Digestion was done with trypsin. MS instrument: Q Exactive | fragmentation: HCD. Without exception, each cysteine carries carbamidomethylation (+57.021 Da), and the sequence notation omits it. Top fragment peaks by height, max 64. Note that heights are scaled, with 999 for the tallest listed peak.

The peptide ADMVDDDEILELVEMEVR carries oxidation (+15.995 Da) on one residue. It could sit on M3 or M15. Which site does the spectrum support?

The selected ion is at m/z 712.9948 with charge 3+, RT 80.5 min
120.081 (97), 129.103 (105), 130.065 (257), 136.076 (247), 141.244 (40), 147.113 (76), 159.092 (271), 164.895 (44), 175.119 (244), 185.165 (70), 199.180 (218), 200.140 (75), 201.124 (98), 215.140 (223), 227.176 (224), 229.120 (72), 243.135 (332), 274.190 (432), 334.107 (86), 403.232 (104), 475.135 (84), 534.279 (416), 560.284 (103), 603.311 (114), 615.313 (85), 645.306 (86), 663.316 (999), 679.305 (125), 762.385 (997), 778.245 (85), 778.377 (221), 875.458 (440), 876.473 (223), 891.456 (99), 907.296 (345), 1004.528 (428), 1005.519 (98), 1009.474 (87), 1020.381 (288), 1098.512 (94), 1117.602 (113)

The modification lies on M3, hence ADM(+15.99)VDDDEILELVEMEVR. Take y5 at 663.316, y6 at 762.385 and y7 at 875.458: this evidence fits M3 and not M15.

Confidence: 99%
Matched peaks: 175.12 y1 +R, 274.19 y2 +V, 403.23 y3 +E, 534.28 y4 +M, 663.32 y5 +E, 762.39 y6 +V, 875.46 y7 +L, 1004.53 y8 +E, 1117.60 y9 +L, 334.11 b3 +ADM(+15.99), 778.25 b7, 907.30 b8 +E, 1020.38 b9 +I, 645.31 y5-18, 199.18 internal IL-28, 201.12 internal VE-28, 215.14 internal EI-28, 227.18 internal IL, 229.12 internal VE, 243.14 internal EI, 475.14 internal DDDE